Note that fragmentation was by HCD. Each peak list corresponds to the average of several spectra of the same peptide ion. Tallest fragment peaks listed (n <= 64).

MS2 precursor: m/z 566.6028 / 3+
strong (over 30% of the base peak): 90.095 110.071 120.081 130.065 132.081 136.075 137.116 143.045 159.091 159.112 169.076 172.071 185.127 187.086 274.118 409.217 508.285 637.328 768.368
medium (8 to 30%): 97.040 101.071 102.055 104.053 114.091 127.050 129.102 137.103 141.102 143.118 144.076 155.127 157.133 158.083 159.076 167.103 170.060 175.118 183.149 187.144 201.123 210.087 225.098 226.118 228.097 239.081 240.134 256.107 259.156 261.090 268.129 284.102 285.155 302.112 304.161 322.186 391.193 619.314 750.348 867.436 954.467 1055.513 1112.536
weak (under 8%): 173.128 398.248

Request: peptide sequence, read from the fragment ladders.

For precursor m/z 566.6028 and charge 3+: neutral mass 1696.787 Da.

From the C-terminus, the y series, with water plus one proton (19.018) as its origin:
y1 185.127: +166.109 = R(+10.01)
y2 322.186: +137.059 = H
y3 409.217: +87.031 = S
y4 508.285: +99.068 = V
y5 637.328: +129.043 = E
y6 768.368: +131.040 = M
y7 867.436: +99.068 = V
y8 954.467: +87.031 = S
y9 1055.513: +101.046 = T
y10 1112.536: +57.023 = G
MH+ minus the last y ion: 585.26 = a gap, left open

Result: {585.26}GTSVMEVSHR[+10.0083], incomplete where a mass is shown.

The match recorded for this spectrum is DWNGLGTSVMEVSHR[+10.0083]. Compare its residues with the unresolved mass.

585.26 = DWNGL (calculated 585.255)
Its calculated mass is 1696.787 Da, and the precursor gives 1696.787.

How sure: 99%
Peak identities: 102.055 [immonium E], 104.053 [immonium M], 110.071 [immonium H], 144.076 [internal NG-CO], 159.076 [internal GT], 159.091 [immonium W], 172.071 [internal NG], 185.127 [y1], 225.098 [internal SH], 261.090 [internal ME], 274.118 [a2], 284.102 [b2-H2O], 285.155 [internal NGL], 302.112 [b2], 322.186 [y2], 409.217 [y3], 508.285 [y4], 619.314 [y5-H2O], 637.328 [y5], 768.368 [y6], 867.436 [y7], 954.467 [y8], 1055.513 [y9], 1112.536 [y10]